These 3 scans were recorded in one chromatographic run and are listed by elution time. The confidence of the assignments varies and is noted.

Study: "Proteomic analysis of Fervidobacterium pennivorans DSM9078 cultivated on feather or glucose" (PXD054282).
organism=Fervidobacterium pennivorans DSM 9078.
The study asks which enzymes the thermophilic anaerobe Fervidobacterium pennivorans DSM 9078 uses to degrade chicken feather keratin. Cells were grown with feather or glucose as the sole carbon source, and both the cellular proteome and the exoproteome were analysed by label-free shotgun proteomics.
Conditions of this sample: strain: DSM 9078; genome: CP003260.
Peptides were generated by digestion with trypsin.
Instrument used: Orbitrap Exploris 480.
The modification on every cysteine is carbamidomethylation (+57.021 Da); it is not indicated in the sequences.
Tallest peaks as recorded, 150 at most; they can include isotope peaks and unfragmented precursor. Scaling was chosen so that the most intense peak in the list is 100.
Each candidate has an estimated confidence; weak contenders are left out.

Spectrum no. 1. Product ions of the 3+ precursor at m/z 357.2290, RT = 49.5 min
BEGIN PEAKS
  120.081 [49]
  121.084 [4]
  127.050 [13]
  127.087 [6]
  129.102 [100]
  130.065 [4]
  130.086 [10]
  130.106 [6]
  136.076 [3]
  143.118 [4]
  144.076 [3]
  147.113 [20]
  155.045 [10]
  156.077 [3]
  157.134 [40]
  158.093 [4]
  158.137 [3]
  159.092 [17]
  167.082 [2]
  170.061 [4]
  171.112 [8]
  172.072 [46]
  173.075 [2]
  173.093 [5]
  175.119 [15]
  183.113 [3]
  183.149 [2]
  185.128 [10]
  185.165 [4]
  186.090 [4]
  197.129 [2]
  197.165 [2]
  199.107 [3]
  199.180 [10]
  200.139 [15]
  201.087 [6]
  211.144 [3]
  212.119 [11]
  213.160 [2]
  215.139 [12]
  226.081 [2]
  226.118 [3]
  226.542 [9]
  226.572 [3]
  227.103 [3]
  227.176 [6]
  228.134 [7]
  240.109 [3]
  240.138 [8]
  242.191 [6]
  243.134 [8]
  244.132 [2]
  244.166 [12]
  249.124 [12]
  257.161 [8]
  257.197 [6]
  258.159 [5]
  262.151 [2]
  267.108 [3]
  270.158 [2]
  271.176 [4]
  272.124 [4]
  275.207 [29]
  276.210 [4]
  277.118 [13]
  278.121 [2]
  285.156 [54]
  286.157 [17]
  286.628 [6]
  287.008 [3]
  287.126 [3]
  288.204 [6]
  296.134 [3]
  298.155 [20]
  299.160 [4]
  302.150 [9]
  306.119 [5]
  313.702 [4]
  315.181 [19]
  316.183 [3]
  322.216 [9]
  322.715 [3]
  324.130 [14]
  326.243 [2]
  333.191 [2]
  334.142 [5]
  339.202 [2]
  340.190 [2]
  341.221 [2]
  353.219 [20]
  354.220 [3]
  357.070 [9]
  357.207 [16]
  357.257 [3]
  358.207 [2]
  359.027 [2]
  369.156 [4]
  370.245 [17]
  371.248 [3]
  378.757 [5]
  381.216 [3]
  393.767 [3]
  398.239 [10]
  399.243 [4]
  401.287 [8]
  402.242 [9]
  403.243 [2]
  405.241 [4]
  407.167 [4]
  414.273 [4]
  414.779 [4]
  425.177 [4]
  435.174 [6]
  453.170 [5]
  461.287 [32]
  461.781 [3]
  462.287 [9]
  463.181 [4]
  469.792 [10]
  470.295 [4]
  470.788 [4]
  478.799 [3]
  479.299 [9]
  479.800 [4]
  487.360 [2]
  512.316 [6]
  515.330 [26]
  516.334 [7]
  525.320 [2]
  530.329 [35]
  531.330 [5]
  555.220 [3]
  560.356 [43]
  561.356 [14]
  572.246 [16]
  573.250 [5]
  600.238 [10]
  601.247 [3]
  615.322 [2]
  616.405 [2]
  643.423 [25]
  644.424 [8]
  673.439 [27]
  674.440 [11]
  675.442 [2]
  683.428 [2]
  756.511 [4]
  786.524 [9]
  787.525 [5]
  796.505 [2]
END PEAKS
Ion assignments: 175.119 [y(1)], 288.204 [y(2)], 402.242 [y(3)], 515.330 [y(4)], 643.423 [y(5)], 322.216 [y(5)^2], 756.511 [y(6)], 378.757 [y(6)^2], 414.273 [y(7)^2], 478.799 [y(8)^2], 243.134 [b(2)], 158.093 [y(1)-NH3], 271.176 [y(2)-NH3], 313.702 [y(5)-NH3^2], 370.245 [y(6)-NH3^2], 469.792 [y(8)-H2O^2], 215.139 [a(2)], 322.715 [y(5)^2 iso1], 403.243 [y(3) iso1], 470.295 [y(8)-H2O^2 iso1], 516.334 [y(4) iso1], 644.424 [y(5) iso1]
Match: LEALKLNIR
Estimated probability: 90%
Mass error: -0.3 ppm; Source protein: Vitamin B12-dependent ribonucleotide reductase (Ferpe_0850, H9UBS3); Protein's organism: Fervidobacterium pennivorans; Observed mass: 1068.665 Da; Order not fixed by the main ion series: none

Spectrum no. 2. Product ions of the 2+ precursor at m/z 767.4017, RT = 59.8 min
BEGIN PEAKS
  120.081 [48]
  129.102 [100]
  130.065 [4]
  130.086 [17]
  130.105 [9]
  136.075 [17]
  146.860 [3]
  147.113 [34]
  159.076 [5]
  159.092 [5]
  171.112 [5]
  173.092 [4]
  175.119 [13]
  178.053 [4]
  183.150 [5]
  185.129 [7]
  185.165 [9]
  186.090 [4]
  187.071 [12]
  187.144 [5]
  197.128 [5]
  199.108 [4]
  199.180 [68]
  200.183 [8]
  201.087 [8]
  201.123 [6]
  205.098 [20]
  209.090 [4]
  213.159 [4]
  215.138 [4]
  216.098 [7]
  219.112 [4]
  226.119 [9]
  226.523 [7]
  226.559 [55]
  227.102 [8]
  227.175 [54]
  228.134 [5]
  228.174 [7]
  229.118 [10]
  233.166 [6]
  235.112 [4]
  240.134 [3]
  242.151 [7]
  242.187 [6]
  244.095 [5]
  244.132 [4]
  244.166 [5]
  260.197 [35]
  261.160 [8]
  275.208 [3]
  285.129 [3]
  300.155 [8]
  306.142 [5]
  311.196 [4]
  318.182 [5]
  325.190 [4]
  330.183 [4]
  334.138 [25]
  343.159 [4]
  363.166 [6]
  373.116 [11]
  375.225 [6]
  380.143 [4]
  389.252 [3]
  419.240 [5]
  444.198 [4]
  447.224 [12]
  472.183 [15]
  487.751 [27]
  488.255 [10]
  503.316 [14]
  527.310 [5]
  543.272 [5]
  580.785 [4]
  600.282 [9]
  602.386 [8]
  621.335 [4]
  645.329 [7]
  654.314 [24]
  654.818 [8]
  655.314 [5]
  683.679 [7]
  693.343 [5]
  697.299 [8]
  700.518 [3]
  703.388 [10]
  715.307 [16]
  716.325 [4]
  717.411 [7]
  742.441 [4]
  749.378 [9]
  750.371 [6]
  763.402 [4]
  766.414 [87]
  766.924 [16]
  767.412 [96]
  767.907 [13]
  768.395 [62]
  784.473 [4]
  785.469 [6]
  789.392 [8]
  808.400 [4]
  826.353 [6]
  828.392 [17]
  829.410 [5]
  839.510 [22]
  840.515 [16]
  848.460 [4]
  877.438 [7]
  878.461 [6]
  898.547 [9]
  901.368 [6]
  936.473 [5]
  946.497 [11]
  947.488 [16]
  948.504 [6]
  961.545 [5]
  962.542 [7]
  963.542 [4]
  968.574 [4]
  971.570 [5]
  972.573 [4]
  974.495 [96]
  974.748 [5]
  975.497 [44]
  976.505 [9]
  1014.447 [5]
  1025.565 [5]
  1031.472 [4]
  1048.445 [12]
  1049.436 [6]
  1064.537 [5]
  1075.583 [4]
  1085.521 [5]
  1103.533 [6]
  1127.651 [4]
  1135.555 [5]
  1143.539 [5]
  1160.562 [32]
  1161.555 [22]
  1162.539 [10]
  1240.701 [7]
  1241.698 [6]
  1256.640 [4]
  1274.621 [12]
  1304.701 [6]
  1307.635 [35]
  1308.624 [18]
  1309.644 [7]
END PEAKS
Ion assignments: 147.113 [y(1)], 260.197 [y(2)], 375.225 [y(3)], 503.316 [y(4)], 602.386 [y(5)], 717.411 [y(6)], 877.438 [y(7)], 974.495 [y(8)], 487.751 [y(8)^2], 1103.533 [y(9)], 1160.562 [y(10)], 580.785 [y(10)^2], 1307.635 [y(11)], 654.314 [y(11)^2], 227.175 [b(2)], 1031.472 [b(9)], 1274.621 [b(11)], 129.102 [y(1)-H2O], 130.086 [y(1)-NH3], 242.187 [y(2)-H2O], 1085.521 [y(9)-H2O], 543.272 [y(9)-H2O^2], 1143.539 [y(10)-NH3], 199.180 [a(2)], 159.076 [int(GE-CO)], 187.071 [int(GE)], 199.108 [int(EP-CO)], 201.123 [int(DI-CO)], 205.098 [int(FG)], 209.090 [int(EP-H2O)], 227.102 [int(EP)], 229.118 [int(DI)], 233.166 [int(LF-CO)], 261.160 [int(LF)], 318.182 [int(LFG)], 334.138 [int(FGE)], 373.116 [int(PCD)], 447.224 [int(LFGE)], 472.183 [int(PCDV)], 600.282 [int(PCDVK)], 715.307 [int(PCDVKD)], 120.081 [imm(F)], 130.105 [y(1)-H2O iso1], 200.183 [a(2) iso1], 488.255 [y(8)^2 iso1], 654.818 [y(11)^2 iso1], 975.497 [y(8) iso1], 976.505 [y(8) iso2], 1161.555 [y(10) iso1]
Match: LLFGEPCDVKDIK
Estimated probability: 99%
Mass error: -1.3 ppm; Source protein: AICAR transformylase/IMP cyclohydrolase PurH (Ferpe_1967, H9UES2); Protein's organism: Fervidobacterium pennivorans; Observed mass: 1532.789 Da; Order not fixed by the main ion series: none

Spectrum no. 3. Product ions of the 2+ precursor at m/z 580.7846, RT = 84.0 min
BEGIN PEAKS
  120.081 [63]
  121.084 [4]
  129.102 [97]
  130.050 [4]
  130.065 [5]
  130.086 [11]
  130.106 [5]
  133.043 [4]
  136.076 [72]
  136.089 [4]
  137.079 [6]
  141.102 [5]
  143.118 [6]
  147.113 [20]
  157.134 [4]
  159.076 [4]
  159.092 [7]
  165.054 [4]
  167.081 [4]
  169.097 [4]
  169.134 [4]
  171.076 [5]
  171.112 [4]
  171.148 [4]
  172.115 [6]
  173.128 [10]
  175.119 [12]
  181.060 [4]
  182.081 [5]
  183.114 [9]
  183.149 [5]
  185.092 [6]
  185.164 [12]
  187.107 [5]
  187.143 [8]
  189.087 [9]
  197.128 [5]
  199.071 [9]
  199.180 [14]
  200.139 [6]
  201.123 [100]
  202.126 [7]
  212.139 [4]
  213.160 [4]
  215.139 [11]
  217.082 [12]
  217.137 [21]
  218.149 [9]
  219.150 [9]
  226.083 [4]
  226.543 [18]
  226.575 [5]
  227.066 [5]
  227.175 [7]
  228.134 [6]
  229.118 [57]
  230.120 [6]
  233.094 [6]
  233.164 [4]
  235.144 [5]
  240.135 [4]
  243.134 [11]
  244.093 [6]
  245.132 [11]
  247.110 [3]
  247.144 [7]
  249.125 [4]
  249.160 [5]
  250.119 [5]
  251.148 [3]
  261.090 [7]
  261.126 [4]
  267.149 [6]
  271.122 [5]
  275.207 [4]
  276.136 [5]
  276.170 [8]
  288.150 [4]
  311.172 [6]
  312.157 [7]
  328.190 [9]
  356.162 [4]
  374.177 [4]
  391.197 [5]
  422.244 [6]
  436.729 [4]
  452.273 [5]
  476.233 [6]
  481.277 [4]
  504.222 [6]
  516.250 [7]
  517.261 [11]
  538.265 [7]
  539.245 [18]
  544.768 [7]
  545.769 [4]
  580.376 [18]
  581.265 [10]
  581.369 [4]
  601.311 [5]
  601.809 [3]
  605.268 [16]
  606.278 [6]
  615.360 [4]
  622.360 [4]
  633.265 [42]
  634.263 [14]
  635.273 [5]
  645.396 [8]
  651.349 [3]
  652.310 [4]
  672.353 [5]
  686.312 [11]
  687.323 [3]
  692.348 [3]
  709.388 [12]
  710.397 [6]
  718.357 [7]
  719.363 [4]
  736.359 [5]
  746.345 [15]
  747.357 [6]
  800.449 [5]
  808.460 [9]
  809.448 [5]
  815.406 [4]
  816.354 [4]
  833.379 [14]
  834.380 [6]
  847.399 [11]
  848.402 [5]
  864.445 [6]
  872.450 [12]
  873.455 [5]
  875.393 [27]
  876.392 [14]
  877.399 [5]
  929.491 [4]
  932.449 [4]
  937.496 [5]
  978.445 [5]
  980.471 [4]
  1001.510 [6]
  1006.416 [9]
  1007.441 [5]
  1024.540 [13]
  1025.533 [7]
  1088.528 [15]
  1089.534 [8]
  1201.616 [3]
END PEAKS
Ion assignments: 182.081 [y(1)], 539.245 [y(4)], 686.312 [y(5)], 833.379 [y(6)], 932.449 [y(7)], 229.118 [b(2)], 328.190 [b(3)], 816.354 [y(6)-NH3], 201.123 [a(2)], 391.197 [int(FKD)], 538.265 [int(FFKD)], 120.081 [imm(F)], 136.076 [imm(Y)], 121.084 [imm(F) iso1], 137.079 [imm(Y) iso1], 202.126 [a(2) iso1], 230.120 [b(2) iso1], 834.380 [y(6) iso1]
Match: DLVFFKDNY
Estimated probability: 70%
Observed mass: 1159.555 Da